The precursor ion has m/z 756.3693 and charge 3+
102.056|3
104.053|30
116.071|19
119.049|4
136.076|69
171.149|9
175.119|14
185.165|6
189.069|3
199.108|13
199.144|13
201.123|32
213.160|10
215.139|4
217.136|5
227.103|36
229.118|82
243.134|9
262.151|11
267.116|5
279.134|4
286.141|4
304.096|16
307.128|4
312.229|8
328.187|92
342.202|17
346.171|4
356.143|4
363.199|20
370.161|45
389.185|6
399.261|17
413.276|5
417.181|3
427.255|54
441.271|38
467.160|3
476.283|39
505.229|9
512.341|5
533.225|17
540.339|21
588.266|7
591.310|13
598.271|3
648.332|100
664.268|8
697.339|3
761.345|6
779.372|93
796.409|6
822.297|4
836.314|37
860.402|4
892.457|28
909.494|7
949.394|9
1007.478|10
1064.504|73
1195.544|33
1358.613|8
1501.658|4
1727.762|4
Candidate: VEVVIPEE[Methyl]YMGDIMGDITSR
Probability correct: 75%
Could also be: VEVVIPE[Methyl]EYMGDIMGDITSR (prob. 15%)
Protein match: Elongation factor G (fusA, P80868)
Protein's organism: Bacillus subtilis
Precursor neutral mass: 2266.086 Da
Peak assignments, taking the likeliest candidate:
102.056 imm(E)
104.053 imm(M)
136.076 imm(Y)
171.149 internal VV-CO
175.119 y1
185.165 internal VI-CO
189.069 internal MG
199.108 internal PE-CO
199.144 internal VV
201.123 a2
213.160 internal VI
215.139 internal IT
227.103 internal PE
229.118 b2
262.151 y2
279.134 internal E[Methyl]Y-CO
286.141 internal GDI
304.096 internal MGD
307.128 internal E[Methyl]Y
312.229 internal VVI
328.187 b3
346.171 y3-NH3
363.199 y3
370.161 internal PEE[Methyl]
399.261 a4
417.181 internal MGDI
427.255 b4
441.271 internal EVVI
467.160 internal YMGD
476.283 y4
512.341 a5
533.225 internal PEE[Methyl]Y
540.339 b5
591.310 y5
598.271 y11^2+
648.332 y6
664.268 internal PEE[Methyl]YM
779.372 y7
892.457 y8
909.494 b8
1007.478 y9
1064.504 y10
1195.544 y11
1358.613 y12
1501.658 y13
1727.762 y15

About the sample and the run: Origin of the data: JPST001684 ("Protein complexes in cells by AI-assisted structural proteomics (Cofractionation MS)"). The biological source of the sample is Bacillus subtilis subsp. subtilis str. 168. Sample details: strain: 168. The proteins had been digested by trypsin. Acquired on Q Exactive.